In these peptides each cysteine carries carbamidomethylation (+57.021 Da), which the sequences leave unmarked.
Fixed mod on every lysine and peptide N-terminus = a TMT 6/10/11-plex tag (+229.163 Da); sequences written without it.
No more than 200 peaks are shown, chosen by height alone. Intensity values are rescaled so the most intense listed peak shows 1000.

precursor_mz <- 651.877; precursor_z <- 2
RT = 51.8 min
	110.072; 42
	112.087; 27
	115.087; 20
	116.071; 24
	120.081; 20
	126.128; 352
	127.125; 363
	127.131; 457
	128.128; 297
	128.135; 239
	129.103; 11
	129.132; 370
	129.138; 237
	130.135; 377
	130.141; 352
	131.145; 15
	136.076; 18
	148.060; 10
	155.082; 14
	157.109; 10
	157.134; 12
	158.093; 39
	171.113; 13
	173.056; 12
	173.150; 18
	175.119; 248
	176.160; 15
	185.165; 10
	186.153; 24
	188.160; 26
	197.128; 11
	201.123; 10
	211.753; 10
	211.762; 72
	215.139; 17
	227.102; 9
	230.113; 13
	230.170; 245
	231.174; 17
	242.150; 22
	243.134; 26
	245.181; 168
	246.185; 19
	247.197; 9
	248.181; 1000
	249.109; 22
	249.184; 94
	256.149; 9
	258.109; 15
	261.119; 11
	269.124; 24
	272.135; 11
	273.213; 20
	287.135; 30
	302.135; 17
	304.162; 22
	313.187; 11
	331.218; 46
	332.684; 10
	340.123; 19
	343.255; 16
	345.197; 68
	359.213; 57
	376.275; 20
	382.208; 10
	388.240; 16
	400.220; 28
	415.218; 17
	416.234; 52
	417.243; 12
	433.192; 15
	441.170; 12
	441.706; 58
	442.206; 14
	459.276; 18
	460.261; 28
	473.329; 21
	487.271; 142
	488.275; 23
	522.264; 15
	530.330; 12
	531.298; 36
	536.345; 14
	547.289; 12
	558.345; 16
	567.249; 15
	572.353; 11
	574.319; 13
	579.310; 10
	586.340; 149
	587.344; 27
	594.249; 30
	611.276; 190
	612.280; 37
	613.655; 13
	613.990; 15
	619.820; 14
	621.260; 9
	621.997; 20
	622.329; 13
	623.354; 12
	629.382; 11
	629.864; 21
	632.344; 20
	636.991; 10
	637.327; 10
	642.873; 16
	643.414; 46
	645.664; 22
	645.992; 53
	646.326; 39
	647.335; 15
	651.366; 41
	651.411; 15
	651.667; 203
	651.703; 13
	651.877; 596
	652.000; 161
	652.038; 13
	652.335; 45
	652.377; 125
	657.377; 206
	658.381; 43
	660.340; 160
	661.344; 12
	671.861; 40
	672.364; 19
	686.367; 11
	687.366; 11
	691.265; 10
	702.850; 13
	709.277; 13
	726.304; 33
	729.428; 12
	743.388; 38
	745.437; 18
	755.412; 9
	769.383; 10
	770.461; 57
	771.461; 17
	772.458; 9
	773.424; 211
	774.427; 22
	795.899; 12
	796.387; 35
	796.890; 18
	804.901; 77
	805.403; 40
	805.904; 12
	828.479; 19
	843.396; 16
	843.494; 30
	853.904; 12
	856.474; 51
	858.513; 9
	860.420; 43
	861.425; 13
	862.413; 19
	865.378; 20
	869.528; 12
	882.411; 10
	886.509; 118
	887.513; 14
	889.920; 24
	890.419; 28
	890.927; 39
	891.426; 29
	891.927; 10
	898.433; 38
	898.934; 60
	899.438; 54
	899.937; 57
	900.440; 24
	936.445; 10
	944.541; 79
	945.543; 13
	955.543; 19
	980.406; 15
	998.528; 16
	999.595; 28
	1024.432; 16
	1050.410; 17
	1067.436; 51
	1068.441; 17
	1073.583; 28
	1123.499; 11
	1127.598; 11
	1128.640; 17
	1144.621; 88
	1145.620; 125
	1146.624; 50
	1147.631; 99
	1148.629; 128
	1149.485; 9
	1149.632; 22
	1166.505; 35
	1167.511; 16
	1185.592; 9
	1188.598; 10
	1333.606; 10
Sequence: ETAELILER - 99%
Elemental formula: C54[13C]4H100N13[15N]O19; Bond coverage: 8 of 8; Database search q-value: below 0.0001; Precursor neutral mass: 1301.739 Da; Residues whose order the peaks leave open: none
Peak identities: 175.119: y1, 304.162: y2, 530.330: y4, 643.414: y5, 843.494: y7, 944.541: y8, 359.213: b1, 460.261: b2, 531.298: b3, 660.340: b4, 773.424: b5, 886.509: b6, 999.595: b7, 1128.640: b8, 157.109: y1-H2O, 158.093: y1-NH3, 287.135: y2-NH3, 400.220: y3-NH3, 755.412: b5-H2O, 331.218: a1, 632.344: a4, 858.513: a6, 642.873: prec-H2O++, 651.877: prec++, 302.135: int TAE, 415.218: int TAEL, 112.087: imm R-NH3, 230.170: cleaved tag, 126.128: tag reporter, 127.125: tag reporter, 127.131: tag reporter, 128.128: tag reporter, 128.135: tag reporter, 129.132: tag reporter, 129.138: tag reporter, 130.135: tag reporter, 130.141: tag reporter, 131.145: tag reporter, 231.174: cleaved tag 13C, 661.344: b4 13C, 774.427: b5 13C, 887.513: b6 13C, 945.543: y8 13C

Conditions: Sample: Synechococcus elongatus PCC 7942 = FACHB-805. Sample conditions: strain: PCC 7942; method: TMT labelling, nanoLC-MS/MS Q Exactive HF-X, HCD DDA; mixed conditions: uninduced, 2 h induced, 4 h induced degron system (3 replicates each). The sample was digested using trypsin.